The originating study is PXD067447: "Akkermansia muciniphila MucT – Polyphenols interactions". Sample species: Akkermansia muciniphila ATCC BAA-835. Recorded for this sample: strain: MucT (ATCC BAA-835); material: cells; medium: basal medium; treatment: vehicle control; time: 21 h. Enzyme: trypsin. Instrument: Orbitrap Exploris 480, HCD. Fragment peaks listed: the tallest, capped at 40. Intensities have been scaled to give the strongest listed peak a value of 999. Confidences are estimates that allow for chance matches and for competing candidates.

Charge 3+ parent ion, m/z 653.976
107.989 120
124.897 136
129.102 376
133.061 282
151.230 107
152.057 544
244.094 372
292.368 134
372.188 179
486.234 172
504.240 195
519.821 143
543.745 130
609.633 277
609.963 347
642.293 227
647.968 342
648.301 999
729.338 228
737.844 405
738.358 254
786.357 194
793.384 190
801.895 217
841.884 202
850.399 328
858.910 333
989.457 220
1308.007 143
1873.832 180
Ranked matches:
- DQNKDQNKDQNKDQNK - 99%
Mods: none | Matched intensity: 64% | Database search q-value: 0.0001 | Protein match: von Willebrand factor type A (Amuc_1777, B2UMN9) | Species: Akkermansia muciniphila | Observed mass: 1958.906 Da | Stretches of unproven order: D1-Q2, D5-K8, Q10-K12, N15-K16
Ions assigned:
504.240 → y4
989.457 → y8
737.844 → y12^2+
801.895 → y13^2+
858.910 → y14^2+
244.094 → b2
486.234 → b4
543.745 → b9^2+
786.357 → b13^2+
850.399 → b14^2+
129.102 → y1-18
372.188 → y3-17
729.338 → y6-17
793.384 → y13-17^2+
841.884 → b14-17^2+
647.968 → parent-18^3+
648.301 → parent-17^3+